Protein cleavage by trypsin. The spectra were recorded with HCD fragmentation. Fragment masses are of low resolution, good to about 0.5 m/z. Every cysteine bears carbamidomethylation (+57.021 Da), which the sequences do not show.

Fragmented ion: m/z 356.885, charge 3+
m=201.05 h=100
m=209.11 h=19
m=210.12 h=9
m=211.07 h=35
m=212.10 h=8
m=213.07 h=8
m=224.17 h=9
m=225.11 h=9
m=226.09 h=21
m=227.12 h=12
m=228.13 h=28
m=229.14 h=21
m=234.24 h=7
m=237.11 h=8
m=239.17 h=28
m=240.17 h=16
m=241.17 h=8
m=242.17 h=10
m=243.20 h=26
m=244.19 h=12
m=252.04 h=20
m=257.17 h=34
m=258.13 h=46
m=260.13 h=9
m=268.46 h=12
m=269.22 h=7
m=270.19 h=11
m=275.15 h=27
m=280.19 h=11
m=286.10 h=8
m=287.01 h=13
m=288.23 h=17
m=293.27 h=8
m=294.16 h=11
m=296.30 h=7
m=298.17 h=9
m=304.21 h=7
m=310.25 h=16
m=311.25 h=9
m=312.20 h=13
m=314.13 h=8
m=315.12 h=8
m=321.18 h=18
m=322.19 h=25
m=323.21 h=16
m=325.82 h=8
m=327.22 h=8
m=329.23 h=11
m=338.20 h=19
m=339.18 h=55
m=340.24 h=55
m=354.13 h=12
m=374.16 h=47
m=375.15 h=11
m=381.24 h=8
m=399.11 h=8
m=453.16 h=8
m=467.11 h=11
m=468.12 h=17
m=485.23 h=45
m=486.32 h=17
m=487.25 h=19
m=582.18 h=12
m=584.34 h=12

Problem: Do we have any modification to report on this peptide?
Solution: No.

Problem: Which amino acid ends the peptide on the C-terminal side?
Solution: Lysine, K.

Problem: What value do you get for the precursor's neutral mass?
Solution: In daltons, 1067.633, from (m/z − 1.00728) × 3.

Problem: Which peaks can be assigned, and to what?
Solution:
m/z 339.18: b3-NH3 or b6-H2O 2+
m/z 374.16: y3
m/z 258.13: y2-NH3
m/z 485.23: b4
m/z 257.17: y2-H2O
m/z 275.15: y2
m/z 243.20: b2 or b4 2+
m/z 226.09: b2-NH3
m/z 338.20: b3-H2O
m/z 487.25: y4
m/z 486.32: b4 13C
m/z 584.34: y5
m/z 375.15: y3 13C
m/z 234.24: b4-H2O 2+

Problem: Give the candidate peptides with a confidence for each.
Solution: {"NKLEPLVQK": 0.99}

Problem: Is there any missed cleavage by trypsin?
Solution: 1 skipped, after K2.

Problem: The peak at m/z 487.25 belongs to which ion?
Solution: The signal at m/z 487.25 is annotated y4: the last 4 residues (LVQK), charge 1+.